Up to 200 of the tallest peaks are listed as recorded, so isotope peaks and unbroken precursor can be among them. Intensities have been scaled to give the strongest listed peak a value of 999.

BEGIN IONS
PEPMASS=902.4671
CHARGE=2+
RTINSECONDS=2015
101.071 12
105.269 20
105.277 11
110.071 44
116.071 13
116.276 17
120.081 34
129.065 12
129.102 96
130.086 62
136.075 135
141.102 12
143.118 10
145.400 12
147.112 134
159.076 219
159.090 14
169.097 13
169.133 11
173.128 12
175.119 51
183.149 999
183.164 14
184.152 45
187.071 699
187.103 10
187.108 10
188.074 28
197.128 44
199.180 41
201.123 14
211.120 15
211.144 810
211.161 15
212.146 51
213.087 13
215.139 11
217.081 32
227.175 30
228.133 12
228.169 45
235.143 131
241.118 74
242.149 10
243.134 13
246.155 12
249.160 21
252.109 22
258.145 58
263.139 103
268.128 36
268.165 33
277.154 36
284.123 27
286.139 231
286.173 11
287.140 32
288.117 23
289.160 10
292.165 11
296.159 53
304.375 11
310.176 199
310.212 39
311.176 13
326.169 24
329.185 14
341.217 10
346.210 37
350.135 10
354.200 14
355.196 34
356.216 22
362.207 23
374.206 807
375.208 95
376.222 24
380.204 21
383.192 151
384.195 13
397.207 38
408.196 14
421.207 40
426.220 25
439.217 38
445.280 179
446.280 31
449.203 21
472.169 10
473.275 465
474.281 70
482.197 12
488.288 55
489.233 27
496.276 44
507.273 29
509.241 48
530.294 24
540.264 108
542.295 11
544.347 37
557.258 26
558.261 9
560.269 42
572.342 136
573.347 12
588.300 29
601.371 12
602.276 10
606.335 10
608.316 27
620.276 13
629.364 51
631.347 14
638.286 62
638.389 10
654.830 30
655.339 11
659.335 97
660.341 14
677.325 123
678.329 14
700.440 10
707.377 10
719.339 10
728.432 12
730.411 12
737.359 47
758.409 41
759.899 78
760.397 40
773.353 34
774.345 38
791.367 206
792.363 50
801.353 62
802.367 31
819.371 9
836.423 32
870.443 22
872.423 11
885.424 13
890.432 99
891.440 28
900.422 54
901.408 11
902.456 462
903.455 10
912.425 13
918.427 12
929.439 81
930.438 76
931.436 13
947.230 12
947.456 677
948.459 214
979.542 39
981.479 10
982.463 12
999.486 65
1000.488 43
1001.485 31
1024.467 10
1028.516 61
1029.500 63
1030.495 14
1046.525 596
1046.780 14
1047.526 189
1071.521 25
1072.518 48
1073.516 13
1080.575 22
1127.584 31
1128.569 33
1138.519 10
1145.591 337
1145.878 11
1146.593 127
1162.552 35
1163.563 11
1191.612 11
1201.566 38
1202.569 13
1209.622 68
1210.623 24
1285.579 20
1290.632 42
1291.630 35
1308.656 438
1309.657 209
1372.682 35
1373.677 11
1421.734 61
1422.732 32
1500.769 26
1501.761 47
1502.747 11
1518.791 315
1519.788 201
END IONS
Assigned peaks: 110.07 (imm H) | 129.10 (y1-H2O) | 130.09 (y1-NH3) | 136.08 (imm Y) | 147.11 (y1) | 159.08 (a2) | 169.13 (internal VP-CO) | 183.15 (internal PI-CO) | 184.15 (internal PI-CO+i) | 187.07 (b2) | 188.07 (b2+i) | 197.13 (internal VP) | 211.14 (internal PI) | 212.15 (internal PI+i) | 235.14 (internal YV-CO) | 249.16 (internal IY-CO) | 252.11 (internal NH) | 258.15 (a3) | 263.14 (internal YV) | 268.13 (b3-H2O) | 268.17 (internal AVP) | 277.15 (internal IY) | 286.14 (b3) | 287.14 (b3+i) | 292.17 (y2-H2O) | 310.18 (y2) | 310.21 (internal VPI) | 311.18 (y2+i) | 355.20 (a4) | 362.21 (internal YVV) | 374.21 (internal PIY) | 375.21 (internal PIY+i) | 376.22 (internal IYV) | 383.19 (b4) | 384.20 (b4+i) | 408.20 (internal GVNH) | 421.21 (y3-H2O) | 439.22 (y3) | 473.28 (internal VPIY) | 474.28 (internal VPIY+i) | 482.20 (internal NHTE) | 496.28 (b5) | 540.26 (y4) | 572.34 (internal PIYVV) | 573.35 (internal PIYVV+i) | 629.36 (internal PIYVVG) | 631.35 (a6) | 654.83 (y11^2) | 659.34 (b6) | 660.34 (b6+i) | 677.33 (y5) | 678.33 (y5+i) | 730.41 (a7) | 758.41 (b7) | 759.90 (y13^2) | 760.40 (y13^2+i) | 773.35 (y6-H2O) | 774.35 (y6-NH3) | 791.37 (y6) | 792.36 (y6+i) | 872.42 (y7-H2O) | 890.43 (y7) | 891.44 (y7+i) | 929.44 (y8-H2O) | 930.44 (y8-H2O+i) | 931.44 (y8-H2O+2i) | 947.46 (y8) | 948.46 (y8+i) | 1028.52 (y9-H2O) | 1029.50 (y9-NH3) | 1030.50 (y9-NH3+i) | 1046.53 (y9) | 1047.53 (y9+i) | 1127.58 (y10-H2O) | 1128.57 (y10-NH3) | 1145.59 (y10) | 1146.59 (y10+i) | 1308.66 (y11) | 1309.66 (y11+i) | 1421.73 (y12) | 1422.73 (y12+i) | 1500.77 (y13-H2O) | 1501.76 (y13-NH3) | 1518.79 (y13) | 1519.79 (y13+i)
Candidate: DAVPIYVVGVNHTEYK 0.99
PTMs: none
Precursor mass error: -0.4 ppm
Explained intensity: 78%
Backbone bonds with an ion: 14 of 15
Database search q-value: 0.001
Order taken from the database: D1-A2

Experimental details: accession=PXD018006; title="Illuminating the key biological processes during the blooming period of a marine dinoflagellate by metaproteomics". The sample derives from Prorocentrum donghaiense. Recorded for this sample: material: cells (field phytoplankton); setting: coastal sea, dinoflagellate bloom area; extract: tryptic peptides, high-pH reversed-phase fraction. Enzyme: trypsin. The instrument was Q Exactive HF, and the fragmentation method was HCD.